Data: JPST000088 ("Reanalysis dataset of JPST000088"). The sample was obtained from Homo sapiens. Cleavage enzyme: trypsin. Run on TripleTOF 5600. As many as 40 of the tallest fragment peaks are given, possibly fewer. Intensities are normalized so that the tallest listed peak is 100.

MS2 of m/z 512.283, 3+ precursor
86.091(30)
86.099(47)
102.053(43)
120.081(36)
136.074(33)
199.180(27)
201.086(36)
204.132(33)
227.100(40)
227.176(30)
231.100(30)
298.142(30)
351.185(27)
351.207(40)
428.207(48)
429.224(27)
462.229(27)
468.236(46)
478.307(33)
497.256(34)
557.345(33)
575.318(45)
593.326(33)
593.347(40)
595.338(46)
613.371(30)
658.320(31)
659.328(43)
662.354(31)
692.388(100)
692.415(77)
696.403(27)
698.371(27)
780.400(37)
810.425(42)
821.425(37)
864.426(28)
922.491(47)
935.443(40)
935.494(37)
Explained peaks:
692.388 y6
86.099 imm(L/I)
922.491 y8
595.338 b6-18
575.318 y5-18
102.053 imm(E)
351.207 y3
821.425 y7
120.081 imm(F)
593.326 y5
204.132 y2
227.176 b2
199.180 a2
696.403 b7-18
Sequences that fit:
#1 LLAESVTEVEIFGK	0.99
PTMs: none
Elemental formula: C70H115N15O23
Monoisotopic mass: 1533.8290 Da
Matched intensity: 39%
Bonds covered: 7 of 13
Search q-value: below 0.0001
Protein's organism: Homo sapiens
Neutral mass: 1533.827 Da